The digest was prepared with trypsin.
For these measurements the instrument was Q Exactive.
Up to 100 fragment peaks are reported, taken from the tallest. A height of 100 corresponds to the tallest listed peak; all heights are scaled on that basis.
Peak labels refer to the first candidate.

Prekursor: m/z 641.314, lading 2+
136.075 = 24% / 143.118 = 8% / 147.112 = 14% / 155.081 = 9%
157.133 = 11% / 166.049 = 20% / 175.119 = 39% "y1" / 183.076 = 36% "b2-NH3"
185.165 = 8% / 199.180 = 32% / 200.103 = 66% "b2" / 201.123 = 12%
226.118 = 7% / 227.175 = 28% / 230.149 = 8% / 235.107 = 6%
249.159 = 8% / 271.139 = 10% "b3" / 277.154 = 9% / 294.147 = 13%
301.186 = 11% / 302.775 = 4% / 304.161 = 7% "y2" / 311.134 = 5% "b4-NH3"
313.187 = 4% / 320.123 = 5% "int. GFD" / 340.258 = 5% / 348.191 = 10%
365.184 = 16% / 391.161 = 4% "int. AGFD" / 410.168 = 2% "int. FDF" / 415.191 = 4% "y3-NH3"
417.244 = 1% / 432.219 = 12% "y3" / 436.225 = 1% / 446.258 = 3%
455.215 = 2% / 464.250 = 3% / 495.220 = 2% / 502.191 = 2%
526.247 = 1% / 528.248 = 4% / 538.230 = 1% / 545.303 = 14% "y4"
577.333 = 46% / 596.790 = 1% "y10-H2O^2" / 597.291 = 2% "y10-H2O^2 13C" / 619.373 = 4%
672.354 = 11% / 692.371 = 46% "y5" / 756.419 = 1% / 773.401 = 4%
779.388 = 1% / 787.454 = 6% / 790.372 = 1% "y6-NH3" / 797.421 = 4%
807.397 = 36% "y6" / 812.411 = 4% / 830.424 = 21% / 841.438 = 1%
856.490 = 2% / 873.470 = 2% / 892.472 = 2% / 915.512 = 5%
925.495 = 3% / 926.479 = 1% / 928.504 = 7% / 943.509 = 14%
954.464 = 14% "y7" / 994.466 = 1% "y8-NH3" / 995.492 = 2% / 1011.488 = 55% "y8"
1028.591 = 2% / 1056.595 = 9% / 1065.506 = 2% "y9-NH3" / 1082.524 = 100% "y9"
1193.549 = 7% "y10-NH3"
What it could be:
1. AQAGFDFLQER: very strong
Mods: none | Bonds covered: 9 of 10 | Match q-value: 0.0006 | Neutral mass: 1280.613 Da | Residues whose order the peaks leave open: A1-Q2